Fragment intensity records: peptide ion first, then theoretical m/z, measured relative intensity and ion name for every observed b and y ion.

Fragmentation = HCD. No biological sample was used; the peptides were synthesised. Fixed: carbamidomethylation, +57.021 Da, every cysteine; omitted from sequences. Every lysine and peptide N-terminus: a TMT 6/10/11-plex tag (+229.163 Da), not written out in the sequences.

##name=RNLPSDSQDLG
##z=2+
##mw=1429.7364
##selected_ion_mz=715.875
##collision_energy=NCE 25
[621.8174,100] b9^2
[456.7587,55] b6^2
[678.3595,36] b10^2
[564.3040,7] b8^2
[912.5101,7] b6
[613.3983,6] b3
[818.3527,5] y8
[519.2409,4] y5
[189.1234,2] y2
[304.1503,1] y3
[386.2713,1] b1
[500.3142,1] b2
[1127.6007,1] b8
[1242.6276,1] b9

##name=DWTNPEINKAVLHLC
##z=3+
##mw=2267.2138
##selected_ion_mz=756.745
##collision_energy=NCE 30
[920.5221,100] b12^2
[863.9800,84] b11^2
[429.1915,59] y3
[814.4459,51] b10^2
[746.3671,47] b4
[292.1326,41] y2
[778.9273,24] b9^2
[179.0485,23] y1
[542.2755,20] y4
[345.1971,16] b1
[989.0516,14] b13^2
[972.4624,12] b6
[761.9343,10] y11^2
[632.3242,9] b3
[531.2765,7] b2
[648.8866,7] y9^2
[712.3810,5] y6
[592.3446,4] y8^2
[641.3439,4] y5
[535.3231,3] y7^2
[962.5192,2] y14^2
[1085.5465,2] b7
[1183.6819,2] y8
[1296.7660,2] y9
[818.9557,1] y12^2
[1069.6389,1] y7
[1199.5895,1] b8

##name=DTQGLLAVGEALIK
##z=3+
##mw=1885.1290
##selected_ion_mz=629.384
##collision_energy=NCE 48
[631.3249,100] b4
[744.4089,92] b5
[376.2757,69] y1
[489.3598,48] y2
[857.4930,27] b6
[928.5301,20] b7
[602.4438,18] y3
[574.3034,16] b3
[673.4810,9] y4
[345.1971,8] b1
[446.2448,8] b2
[859.5450,8] y6
[802.5236,2] y5
[958.6135,2] y7
[1027.5985,1] b8

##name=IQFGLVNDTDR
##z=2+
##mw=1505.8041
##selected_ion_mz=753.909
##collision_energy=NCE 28
[391.1936,100] y3
[175.1190,94] y1
[343.2543,72] b1
[1116.6251,49] b8
[471.3128,39] b2
[1332.6997,30] b10
[788.4868,27] b5
[1164.5643,27] y10
[618.3813,20] b3
[887.5552,18] b6
[1036.5059,17] y9
[889.4374,16] y8
[675.4027,13] b4
[719.3318,9] y6
[620.2634,7] y5
[1001.5981,6] b7
[290.1459,5] y2
[506.2205,4] y4
[832.4159,4] y7

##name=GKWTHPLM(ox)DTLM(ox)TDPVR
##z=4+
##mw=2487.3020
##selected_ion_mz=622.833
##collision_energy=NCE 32
[534.8214,100] b5^2
[371.2401,54] y3
[514.2831,16] b9^3
[547.9656,16] b10^3
[587.3148,15] y5
[426.9290,14] b7^3
[734.3502,14] y6
[466.2919,12] b4^2
[475.9408,12] b8^3
[639.8898,10] b7^2
[710.8442,9] y12^2
[175.1190,7] y1
[356.8833,7] b5^3
[585.6603,6] b11^3
[706.6970,6] b14^3
[486.2671,5] y4
[847.4342,5] y7
[389.2343,4] b6^3
[634.6721,4] b12^3
[770.9210,4] b9^2
[713.4075,3] b8^2
[821.4448,3] b10^2
[948.4819,3] y8
[1210.5442,3] y10
[367.6787,2] y6^2
[424.2207,2] y7^2
[583.3478,2] b6^2
[877.9868,2] b11^2
[1063.5088,2] y9
[415.7681,1] b3^2
[605.7758,1] y10^2

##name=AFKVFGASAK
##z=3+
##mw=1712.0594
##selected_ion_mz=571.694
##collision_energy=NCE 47
[301.2073,100] b1
[376.2757,96] y1
[448.2757,53] b2
[662.4034,46] y5
[534.3448,42] y3
[809.4719,37] y6
[403.2704,36] b3^2
[447.3128,30] y2
[452.8047,22] b4^2
[605.3820,20] y4
[554.8496,19] b6^2
[526.3389,15] b5^2
[908.5403,14] y7
[805.5336,12] b3
[590.3682,10] b7^2
[633.4027,8] y8^2
[904.6021,6] b4
[633.8842,5] b8^2

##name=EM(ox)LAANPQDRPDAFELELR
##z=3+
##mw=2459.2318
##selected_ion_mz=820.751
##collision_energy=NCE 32
[288.2030,100] y2
[623.3329,60] y10^2
[877.4778,60] y7
[792.3879,50] b12^2
[1087.0253,50] b17^2
[175.1190,40] y1
[359.2128,30] b1
[530.3297,30] y4
[793.4021,30] y13^2
[965.9620,30] b15^2
[1089.5575,30] y9
[761.4065,20] b5
[875.4494,20] b6
[921.4607,20] y16^2
[686.3480,10] b10^2
[885.9421,10] y15^2
[978.0027,10] y17^2
[1022.5040,10] b16^2
[1143.5673,10] b18^2